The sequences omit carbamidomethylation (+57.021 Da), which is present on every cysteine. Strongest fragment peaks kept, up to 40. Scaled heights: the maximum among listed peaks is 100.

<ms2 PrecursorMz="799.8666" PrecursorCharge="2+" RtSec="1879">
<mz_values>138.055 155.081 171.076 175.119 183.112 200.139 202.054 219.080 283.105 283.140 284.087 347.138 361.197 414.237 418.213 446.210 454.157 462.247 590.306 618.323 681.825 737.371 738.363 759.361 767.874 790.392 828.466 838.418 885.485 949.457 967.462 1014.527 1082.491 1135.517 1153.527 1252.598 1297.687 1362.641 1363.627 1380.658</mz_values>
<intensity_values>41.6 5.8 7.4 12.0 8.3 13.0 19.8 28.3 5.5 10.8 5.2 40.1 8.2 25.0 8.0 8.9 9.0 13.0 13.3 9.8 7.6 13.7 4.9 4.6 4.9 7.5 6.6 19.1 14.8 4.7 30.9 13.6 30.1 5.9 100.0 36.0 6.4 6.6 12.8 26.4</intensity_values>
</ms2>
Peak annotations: 1153.527 [y(9)], 347.138 [b(3)], 1252.598 [y(10)], 967.462 [y(7)], 1082.491 [y(8)], 219.080 [b(2)], 1380.658 [y(11)], 838.418 [y(6)], 737.371 [y(5)], 590.306 [y(4)], 462.247 [y(3)], 1363.627 [y(11)-NH3], 175.119 [y(1)], 283.140 [b(3)-CH4SO], 446.210 [b(4)], 361.197 [y(2)], 418.213 [a(4)], 681.825 [y(11)-H2O²⁺], 1362.641 [y(11)-H2O], 1135.517 [y(9)-H2O], 155.081 [b(2)-CH4SO], 949.457 [y(7)-H2O]
Rank 1: AM[Oxidation]QVADETFQTWR - 99%
Modifications: oxidation on M2
Molecular formula: C69H103N19O23S
Explained intensity: 68%
Bond coverage: 11 of 12
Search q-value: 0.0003
Measured neutral mass: 1597.719 Da
Residues the ladder does not order: A1-M2

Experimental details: Digested with trypsin. Acquisition: HCD on Q Exactive HF.